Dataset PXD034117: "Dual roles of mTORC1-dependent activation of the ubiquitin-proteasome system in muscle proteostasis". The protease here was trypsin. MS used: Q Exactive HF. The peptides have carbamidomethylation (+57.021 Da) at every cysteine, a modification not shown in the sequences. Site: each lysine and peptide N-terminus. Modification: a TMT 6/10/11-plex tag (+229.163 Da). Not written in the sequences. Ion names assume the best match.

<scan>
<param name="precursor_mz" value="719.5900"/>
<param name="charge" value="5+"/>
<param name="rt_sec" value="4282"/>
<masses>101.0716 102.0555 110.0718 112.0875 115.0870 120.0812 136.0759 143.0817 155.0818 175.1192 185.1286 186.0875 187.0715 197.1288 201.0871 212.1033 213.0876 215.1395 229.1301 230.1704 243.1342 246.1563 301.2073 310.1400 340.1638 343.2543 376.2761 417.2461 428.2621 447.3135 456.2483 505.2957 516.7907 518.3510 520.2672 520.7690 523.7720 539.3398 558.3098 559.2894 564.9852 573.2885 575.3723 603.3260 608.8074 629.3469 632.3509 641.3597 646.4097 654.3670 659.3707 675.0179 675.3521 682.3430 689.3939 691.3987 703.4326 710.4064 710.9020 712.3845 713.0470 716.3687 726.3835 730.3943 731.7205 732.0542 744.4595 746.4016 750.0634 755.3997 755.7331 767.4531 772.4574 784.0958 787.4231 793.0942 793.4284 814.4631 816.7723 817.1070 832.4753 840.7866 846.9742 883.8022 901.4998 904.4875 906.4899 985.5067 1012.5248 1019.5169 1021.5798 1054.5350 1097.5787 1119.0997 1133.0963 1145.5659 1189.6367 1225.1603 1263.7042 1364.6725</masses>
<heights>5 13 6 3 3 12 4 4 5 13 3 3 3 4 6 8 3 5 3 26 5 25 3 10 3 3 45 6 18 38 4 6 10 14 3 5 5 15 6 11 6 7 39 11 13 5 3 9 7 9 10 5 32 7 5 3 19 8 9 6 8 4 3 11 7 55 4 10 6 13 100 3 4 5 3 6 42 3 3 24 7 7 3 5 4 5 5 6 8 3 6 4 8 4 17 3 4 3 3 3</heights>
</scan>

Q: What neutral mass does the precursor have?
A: 3592.914 Da, the result of (m/z minus 1.00728) times 5.

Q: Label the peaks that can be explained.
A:
376.2761  y1
447.3135  y2
518.3510  y3
575.3723  y4
646.4097  y5
703.4326  y6
832.4753  y7
516.7907  b5^2+
846.9742  b9^2+
564.9852  b9^3+
904.4875  b10^2+
603.3260  b10^3+
1012.5248  b12^2+
675.3521  b12^3+
713.0470  b13^3+
1097.5787  b14^2+
732.0542  b14^3+
1133.0963  b15^2+
755.7331  b15^3+
1189.6367  b16^2+
793.4284  b16^3+
1225.1603  b17^2+
817.1070  b17^3+
840.7866  b18^3+
883.8022  b19^3+
814.4631  y7-18
115.0870  int(AA-28)
143.0817  int(AA)
185.1286  int(AL)
186.0875  int(GAG)
187.0715  int(EG)
201.0871  int(AE)
215.1395  int(EI-28)
243.1342  int(EI)
102.0555  immonium E
230.1704  whole tag

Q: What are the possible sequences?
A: NKSEDSTKDDTDLGALAAEIEGAGAAK - probable

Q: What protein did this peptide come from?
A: Eukaryotic translation initiation factor 5B (Eif5b, Q05D44), residues 7 to 33.

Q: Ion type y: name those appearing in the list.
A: y1, y2, y3, y4, y5, y6 and y7.

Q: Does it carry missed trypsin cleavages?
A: Yes, 2: after K2 and K8.